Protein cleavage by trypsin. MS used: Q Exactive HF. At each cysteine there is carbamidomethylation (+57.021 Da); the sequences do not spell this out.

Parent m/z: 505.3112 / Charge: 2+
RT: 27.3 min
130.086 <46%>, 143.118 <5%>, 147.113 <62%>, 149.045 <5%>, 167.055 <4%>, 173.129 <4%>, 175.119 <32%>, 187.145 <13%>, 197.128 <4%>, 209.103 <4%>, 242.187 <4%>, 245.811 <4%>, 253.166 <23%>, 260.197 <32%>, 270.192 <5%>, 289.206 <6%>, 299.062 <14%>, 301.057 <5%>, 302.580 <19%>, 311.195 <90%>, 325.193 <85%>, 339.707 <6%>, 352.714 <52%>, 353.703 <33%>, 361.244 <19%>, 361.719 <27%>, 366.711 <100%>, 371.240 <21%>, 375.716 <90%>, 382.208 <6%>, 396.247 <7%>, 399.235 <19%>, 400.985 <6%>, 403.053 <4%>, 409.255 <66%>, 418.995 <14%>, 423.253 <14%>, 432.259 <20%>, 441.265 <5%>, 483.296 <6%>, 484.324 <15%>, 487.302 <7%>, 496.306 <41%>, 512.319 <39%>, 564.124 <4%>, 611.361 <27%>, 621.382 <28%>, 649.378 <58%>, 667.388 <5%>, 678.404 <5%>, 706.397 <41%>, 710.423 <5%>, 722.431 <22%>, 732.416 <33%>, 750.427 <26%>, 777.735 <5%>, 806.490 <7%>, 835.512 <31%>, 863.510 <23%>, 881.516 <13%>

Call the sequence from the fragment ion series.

The neutral mass is 1008.608 Da for the 2+ precursor at m/z 505.3112.

y series from the C-terminal end, starting value H2O + H+ (19.018):
y1 147.113: +128.095 = K
y2 260.197: +113.084 = L/I
y3 361.244: +101.047 = T
The whole peptide (MH+) lies 648.37 above the last y ion, matching a gap that this step does not resolve

Here is the b series, read from the N-terminus and starting from a proton (1.007):
b2 270.192: +269.185 = a gap that may be L/I + R (this step gives no order)
b3 399.235: +129.043 = E
b4 512.319: +113.084 = L/I
b5 649.378: +137.059 = H
b6 750.427: +101.049 = T
b7 863.510: +113.083 = L/I
Delta (MH+ - H2O - last b): 128.09 = K

Partial sequence: <gap 269.185>ELHTLK. L = Leu or Ile.

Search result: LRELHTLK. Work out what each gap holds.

269.185 Da is LR, whose residues add up to 269.185.
Its calculated mass is 1008.608 Da, and the precursor gives 1008.608.

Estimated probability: 99%
Interpreted peaks:
366.71: b6-H2O(2+)
375.72: b6(2+)
325.19: b5(2+)
147.11: y1
649.38: b5
130.09: y1-NH3
496.31: prec-H2O(2+)
512.32: b4
732.42: b6-H2O
260.20: y2
835.51: a7
621.38: a5
750.43: b6
863.51: b7
253.17: b2-NH3
722.43: a6
371.24: a3
432.26: b7(2+)
399.24: b3
361.24: y3
484.32: a4
423.25: b7-H2O(2+)
382.21: b3-NH3
270.19: b2
242.19: y2-H2O